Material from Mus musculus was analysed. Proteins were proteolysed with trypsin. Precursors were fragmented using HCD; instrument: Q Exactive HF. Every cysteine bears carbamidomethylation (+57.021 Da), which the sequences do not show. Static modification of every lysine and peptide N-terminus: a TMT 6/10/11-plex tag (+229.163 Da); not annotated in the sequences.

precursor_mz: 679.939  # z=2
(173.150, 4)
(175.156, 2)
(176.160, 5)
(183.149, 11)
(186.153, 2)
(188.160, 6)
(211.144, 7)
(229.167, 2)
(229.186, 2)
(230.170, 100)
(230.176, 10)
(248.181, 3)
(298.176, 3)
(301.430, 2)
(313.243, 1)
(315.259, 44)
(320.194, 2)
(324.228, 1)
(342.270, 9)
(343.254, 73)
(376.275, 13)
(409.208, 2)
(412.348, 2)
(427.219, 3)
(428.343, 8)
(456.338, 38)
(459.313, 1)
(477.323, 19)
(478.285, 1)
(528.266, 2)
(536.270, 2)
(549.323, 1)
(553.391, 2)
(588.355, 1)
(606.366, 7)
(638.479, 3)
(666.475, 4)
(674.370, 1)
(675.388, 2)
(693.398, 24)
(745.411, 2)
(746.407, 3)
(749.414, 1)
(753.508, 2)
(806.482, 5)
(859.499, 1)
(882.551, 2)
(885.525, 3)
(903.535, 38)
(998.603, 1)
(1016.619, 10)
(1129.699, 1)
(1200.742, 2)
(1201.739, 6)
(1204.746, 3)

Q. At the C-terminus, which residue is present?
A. Lysine, i.e. K.

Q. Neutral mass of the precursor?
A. It is 1357.863 Da, since (m/z − 1.00728) × 2 gives that value.

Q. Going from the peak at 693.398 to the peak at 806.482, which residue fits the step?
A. A gap of 113.084 fits leucine or isoleucine (L/I), residue mass 113.084.

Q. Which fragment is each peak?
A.
376.275 → y1 +K
477.323 → y2 +T
606.366 → y3 +E
693.398 → y4 +S
806.482 → y5 +I
903.535 → y6 +P
1016.619 → y7 +L
343.254 → b1 +I
456.338 → b2 +L
553.391 → b3 +P
666.475 → b4 +I
753.508 → b5 +S
882.551 → b6 +E
459.313 → y2-H2O
588.355 → y3-H2O
675.388 → y4-H2O
885.525 → y6-H2O
998.603 → y7-H2O
315.259 → a1
428.343 → a2
638.479 → a4
183.149 → int(LP-CO)
211.144 → int(LP)
298.176 → int(PIS)
324.228 → int(LPI)
427.219 → int(PISE)
528.266 → int(PISET)
230.170 → whole tag

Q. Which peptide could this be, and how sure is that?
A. ILPISETK
Assignment confidence: 99%

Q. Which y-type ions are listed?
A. y1, y2, y3, y4, y5, y6 and y7.

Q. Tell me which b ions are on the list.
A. b1, b2, b3, b4, b5 and b6.